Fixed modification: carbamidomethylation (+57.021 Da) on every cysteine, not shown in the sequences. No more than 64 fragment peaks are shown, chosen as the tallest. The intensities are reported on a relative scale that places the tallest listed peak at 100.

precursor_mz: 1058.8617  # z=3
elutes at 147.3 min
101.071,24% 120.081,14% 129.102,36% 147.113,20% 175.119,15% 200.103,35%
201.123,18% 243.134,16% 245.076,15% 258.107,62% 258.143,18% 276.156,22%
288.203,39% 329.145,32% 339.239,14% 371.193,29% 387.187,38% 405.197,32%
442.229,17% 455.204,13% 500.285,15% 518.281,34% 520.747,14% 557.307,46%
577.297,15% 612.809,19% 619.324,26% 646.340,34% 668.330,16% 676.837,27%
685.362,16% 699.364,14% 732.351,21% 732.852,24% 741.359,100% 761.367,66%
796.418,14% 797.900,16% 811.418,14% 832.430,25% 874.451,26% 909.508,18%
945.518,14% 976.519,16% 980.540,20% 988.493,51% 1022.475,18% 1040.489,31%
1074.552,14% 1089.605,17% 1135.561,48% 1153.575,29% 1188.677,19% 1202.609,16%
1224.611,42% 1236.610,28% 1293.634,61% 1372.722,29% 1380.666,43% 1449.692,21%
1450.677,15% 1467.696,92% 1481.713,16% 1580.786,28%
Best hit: EDPLKDLNDLAQELISSGTFNIDQIEEK 99%
PTMs: none | Theoretical neutral mass: 3173.5616 Da | Error: +0.5 ppm | Intensity explained: 77% | Bond coverage: 21 of 27 | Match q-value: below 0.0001 | Neutral mass: 3173.563 Da
Peak annotations:
* 147.113 = y1
* 276.156 = y2
* 405.197 = y3
* 518.281 = y4
* 646.340 = y5
* 761.367 = y6
* 874.451 = y7
* 988.493 = y8
* 1135.561 = y9
* 1236.610 = y10
* 1293.634 = y11
* 1380.666 = y12
* 1467.696 = y13
* 1580.786 = y14
* 245.076 = b2
* 811.418 = b7
* 1040.489 = b9
* 520.747 = b9++
* 1153.575 = b10
* 1224.611 = b11
* 612.809 = b11++
* 676.837 = b12++
* 1481.713 = b13
* 741.359 = b13++
* 797.900 = b14++
* 129.102 = y1-H2O
* 258.143 = y2-H2O
* 387.187 = y3-H2O
* 1449.692 = y13-H2O
* 1450.677 = y13-NH3
* 1022.475 = b9-H2O
* 668.330 = b12-NH3++
* 732.351 = b13-H2O++
* 732.852 = b13-NH3++
* 200.103 = internal AQ
* 201.123 = internal IS
* 243.134 = internal EL
* 258.107 = internal QE
* 329.145 = internal AQE
* 339.239 = internal PLK
* 371.193 = internal QEL
* 442.229 = internal LAQE
* 101.071 = imm(Q)
* 120.081 = imm(F)
Probable second peptide in the scan: LHLQQQLDLVATLSQLGLQELFQGPDLR (3+, m/z 1058.58): y1 175.119, y2 288.203, y4 500.285, y5 557.307, y6 685.362, y7 832.430, y8 945.518, b8 976.519, y9 1074.552, b9 1089.605, b10 1188.677, y10 1202.609, y12 1372.722

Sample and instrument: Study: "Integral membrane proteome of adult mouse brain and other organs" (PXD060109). In terms of species, the sample is from Mus musculus. Protease for the digest: trypsin.